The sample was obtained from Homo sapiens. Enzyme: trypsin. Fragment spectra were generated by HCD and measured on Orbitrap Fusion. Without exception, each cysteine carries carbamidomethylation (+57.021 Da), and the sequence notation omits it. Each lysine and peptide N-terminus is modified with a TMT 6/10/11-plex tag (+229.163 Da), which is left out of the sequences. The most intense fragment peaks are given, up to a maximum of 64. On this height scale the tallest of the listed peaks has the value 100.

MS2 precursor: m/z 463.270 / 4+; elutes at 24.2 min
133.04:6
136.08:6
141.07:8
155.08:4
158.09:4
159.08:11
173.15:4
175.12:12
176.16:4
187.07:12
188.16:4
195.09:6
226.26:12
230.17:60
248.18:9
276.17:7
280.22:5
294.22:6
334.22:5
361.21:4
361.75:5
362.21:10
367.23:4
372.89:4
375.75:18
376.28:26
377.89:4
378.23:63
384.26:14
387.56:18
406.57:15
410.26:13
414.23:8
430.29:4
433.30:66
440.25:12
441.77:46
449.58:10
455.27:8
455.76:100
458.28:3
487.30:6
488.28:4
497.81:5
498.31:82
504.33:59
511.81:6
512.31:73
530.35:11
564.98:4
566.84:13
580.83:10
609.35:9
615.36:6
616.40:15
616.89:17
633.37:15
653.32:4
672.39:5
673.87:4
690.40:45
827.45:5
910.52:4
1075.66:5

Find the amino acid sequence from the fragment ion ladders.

With a charge of 4+, the precursor at m/z 463.270 amounts to 1849.051 Da as a neutral molecule.

Stepping through the y ions from the C-terminus, beginning from water plus a proton (19.018):
y1 376.28: +357.26 = K(+229.16)
y2 433.30: +57.02 = G
y3 504.33: +71.03 = A
y4 633.37: +129.04 = E
y5 690.40: +57.03 = G
y6 827.45: +137.05 = H
Between the last y ion and the whole peptide (MH+): 1022.61 = an open gap

Partial sequence: [1022.61]HGEAGK.

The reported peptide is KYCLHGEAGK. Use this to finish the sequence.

1022.61 Da is (+229.16)-K(+229.16)YC(+57.02)L, whose residues add up to 1022.599.
Calculated mass 1849.049 Da; observed 1849.051 Da.

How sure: firm, 99%
Peak labels: 133.04 = Imm-C(cam); 136.08 = Imm-Y; 159.08 = internal-GE-CO; 187.07 = internal-GE; 195.09 = internal-HG; 230.17 = cleaved tag; 294.22 = b1 2+; 375.75 = b2 2+; 376.28 = y1; 387.56 = b5 3+; 406.57 = b6 3+; 414.23 = y6 2+; 433.30 = y2; 449.58 = b7 3+; 455.76 = b3 2+; 487.30 = y3-NH3; 504.33 = y3; 512.31 = b4 2+; 580.83 = b5 2+; 609.35 = b6 2+; 615.36 = y4-H2O; 633.37 = y4; 672.39 = y5-H2O; 673.87 = b7 2+; 690.40 = y5; 827.45 = y6; 910.52 = b3